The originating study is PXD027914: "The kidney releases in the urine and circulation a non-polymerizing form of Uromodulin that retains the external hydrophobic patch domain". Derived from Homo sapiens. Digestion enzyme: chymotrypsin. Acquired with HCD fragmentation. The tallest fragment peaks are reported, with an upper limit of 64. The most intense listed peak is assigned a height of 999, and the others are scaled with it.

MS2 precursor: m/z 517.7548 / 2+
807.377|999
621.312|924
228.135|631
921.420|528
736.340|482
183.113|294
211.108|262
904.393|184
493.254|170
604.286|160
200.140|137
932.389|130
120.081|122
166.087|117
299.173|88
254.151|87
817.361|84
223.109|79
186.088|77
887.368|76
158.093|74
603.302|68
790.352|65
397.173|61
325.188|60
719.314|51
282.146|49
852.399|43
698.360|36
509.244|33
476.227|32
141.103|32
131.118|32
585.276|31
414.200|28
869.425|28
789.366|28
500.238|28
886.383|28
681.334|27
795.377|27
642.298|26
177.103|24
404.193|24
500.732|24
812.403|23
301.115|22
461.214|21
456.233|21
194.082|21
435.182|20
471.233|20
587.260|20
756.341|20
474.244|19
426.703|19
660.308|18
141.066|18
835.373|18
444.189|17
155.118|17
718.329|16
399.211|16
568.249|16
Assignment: LNADQRNGF (firm, 99%)
Mods: none | Molecular formula: C43H67N15O15 | Calculated monoisotopic mass: 1033.4941 Da | Precursor error: +0.9 ppm | Protein match: Immunoglobulin G-binding protein A (spa, P38507) | Protein's organism: Staphylococcus aureus | Observed mass: 1033.495 Da | Specificity: one end was not made by the enzyme
Labelled peaks:
166.087 y1
223.109 y2
493.254 y4
621.312 y5
736.340 y6
807.377 y7
404.193 y7^2
921.420 y8
461.214 y8^2
228.135 b2
299.173 b3
414.200 b4
698.360 b6
812.403 b7
869.425 b8
476.227 y4-17
604.286 y5-17
718.329 y6-18
719.314 y6-17
789.366 y7-18
790.352 y7-17
904.393 y8-17
211.108 b2-17
282.146 b3-17
397.173 b4-17
681.334 b6-17
795.377 b7-17
852.399 b8-17
426.703 b8-17^2
200.140 a2
509.244 parent-17^2
158.093 internal NA-28
186.088 internal NA
301.115 internal NAD
399.211 internal QRN
456.233 internal QRNG
471.233 internal ADQR
120.081 imm(F)